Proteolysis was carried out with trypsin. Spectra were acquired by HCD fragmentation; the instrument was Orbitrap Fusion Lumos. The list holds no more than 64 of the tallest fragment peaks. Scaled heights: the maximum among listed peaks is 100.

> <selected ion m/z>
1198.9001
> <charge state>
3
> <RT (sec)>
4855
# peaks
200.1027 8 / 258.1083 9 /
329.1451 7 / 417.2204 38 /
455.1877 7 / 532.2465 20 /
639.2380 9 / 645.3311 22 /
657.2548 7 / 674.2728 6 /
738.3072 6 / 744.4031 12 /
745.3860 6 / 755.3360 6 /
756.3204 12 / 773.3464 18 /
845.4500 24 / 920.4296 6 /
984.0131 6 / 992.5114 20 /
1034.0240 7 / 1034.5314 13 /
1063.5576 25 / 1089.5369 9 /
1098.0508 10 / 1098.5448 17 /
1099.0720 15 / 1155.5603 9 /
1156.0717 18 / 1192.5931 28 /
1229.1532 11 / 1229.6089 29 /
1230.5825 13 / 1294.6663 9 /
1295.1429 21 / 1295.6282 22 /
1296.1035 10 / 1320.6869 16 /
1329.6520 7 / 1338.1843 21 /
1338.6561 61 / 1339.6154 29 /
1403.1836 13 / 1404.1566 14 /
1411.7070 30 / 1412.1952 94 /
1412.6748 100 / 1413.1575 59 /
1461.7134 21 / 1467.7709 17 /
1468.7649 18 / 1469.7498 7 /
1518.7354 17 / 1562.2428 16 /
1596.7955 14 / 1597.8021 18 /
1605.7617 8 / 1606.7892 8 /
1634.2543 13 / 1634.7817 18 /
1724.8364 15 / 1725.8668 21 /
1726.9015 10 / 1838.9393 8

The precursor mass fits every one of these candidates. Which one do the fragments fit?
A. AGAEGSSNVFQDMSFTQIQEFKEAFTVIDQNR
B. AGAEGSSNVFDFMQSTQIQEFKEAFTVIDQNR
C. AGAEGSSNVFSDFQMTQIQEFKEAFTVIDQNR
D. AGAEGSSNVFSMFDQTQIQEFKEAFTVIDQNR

D, AGAEGSSNVFSMFDQTQIQEFKEAFTVIDQNR. The matched b and y ions number 17 for A, 17 for B, 17 for C and 19 for D.

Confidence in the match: near certain, 99%
Fragment annotation: 417.22: y3 | 1192.59: y10 | 1063.56: y9 | 845.45: y7 | 645.33: y5 | 532.25: y4 | 992.51: y8 | 1156.07: y19²⁺ 13C | 1468.76: y12 13C | 773.35: b9 | 1597.80: y13 13C | 1098.54: y18²⁺ 13C | 1467.77: y12 | 1320.69: y11 | 1724.84: y14 | 1596.80: y13 | 1034.53: y17²⁺ 13C | 1403.18: y23-NH3²⁺ | 744.40: y6 | 756.32: b9-NH3 | 1098.05: y18²⁺ | 1089.54: y18-NH3²⁺ | 1155.56: y19²⁺ | 258.11: internal-GAE | 200.10: b3 | 1329.65: y22-NH3²⁺ | 657.25: b8-NH3 | 329.15: b4 | 455.19: b6-H2O | 1034.02: y17²⁺ | 674.27: b8 | 755.34: b9-H2O